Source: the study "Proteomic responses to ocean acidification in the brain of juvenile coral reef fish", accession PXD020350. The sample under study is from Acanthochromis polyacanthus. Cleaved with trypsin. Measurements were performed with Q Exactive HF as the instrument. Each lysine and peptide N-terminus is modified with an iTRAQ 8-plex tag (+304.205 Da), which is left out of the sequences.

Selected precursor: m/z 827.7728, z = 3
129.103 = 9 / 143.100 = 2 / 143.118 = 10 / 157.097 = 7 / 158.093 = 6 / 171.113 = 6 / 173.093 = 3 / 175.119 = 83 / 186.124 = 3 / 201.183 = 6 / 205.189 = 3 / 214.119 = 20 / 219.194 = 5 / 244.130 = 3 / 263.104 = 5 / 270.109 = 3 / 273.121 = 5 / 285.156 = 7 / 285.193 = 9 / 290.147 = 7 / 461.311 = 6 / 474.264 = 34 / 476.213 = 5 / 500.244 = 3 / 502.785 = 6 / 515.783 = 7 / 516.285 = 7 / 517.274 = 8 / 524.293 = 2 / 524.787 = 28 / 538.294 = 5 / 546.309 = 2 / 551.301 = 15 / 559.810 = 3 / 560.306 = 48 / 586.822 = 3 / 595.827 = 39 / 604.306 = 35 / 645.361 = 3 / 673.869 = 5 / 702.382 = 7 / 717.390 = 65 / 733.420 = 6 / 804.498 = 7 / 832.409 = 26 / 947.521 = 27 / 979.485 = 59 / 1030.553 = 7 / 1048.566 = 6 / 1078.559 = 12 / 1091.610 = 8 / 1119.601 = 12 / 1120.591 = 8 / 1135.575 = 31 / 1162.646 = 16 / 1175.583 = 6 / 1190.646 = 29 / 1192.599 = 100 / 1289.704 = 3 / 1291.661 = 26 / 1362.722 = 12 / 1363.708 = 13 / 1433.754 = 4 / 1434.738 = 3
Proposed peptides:
1. RGTGGVDTAAVGGVFDISNLDR (0.99)
Formula: C98[13C]7H173N32[15N]O36
Theoretical neutral mass: 2480.2926 Da
Intensity explained: 90%
Backbone bonds with an ion: 16 of 21
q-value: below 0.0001
From protein: Creatine kinase U-type, mitochondrial (A0A3Q1FIJ3)
Neutral mass: 2480.297 Da
Residues the ladder does not order: G2-G5, V6-D7, N19-L20
Explained peaks: y1 (175.119), y2 (290.147), y4 (517.274), y5 (604.306), y6 (717.390), y7 (832.409), y8 (979.485), y9 (1078.559), y10 (1135.575), y11 (1192.599), y12 (1291.661), y14 (1433.754), b1 (461.311), b5 (733.420), b7 (947.521), b7^2 (474.264), b8 (1048.566), b8^2 (524.787), b9 (1119.601), b9^2 (560.306), b10 (1190.646), b10^2 (595.827), b11 (1289.704), b11^2 (645.361), b12^2 (673.869), b13^2 (702.382), y1-NH3 (158.093), y2-NH3 (273.121), y4-NH3 (500.244), y11-NH3 (1175.583), b8-H2O (1030.553), b8-H2O^2 (515.783), b9-H2O^2 (551.301), b10-H2O^2 (586.822), a9 (1091.610), a10 (1162.646), GV-CO internal (129.103), AV-CO internal (143.118), GV internal (157.097), AV internal (171.113), TA internal (173.093), GGV internal (214.119), TAA internal (244.130), FD internal (263.104), AVGG internal (285.156), b8-H2O^2 isotope (516.285)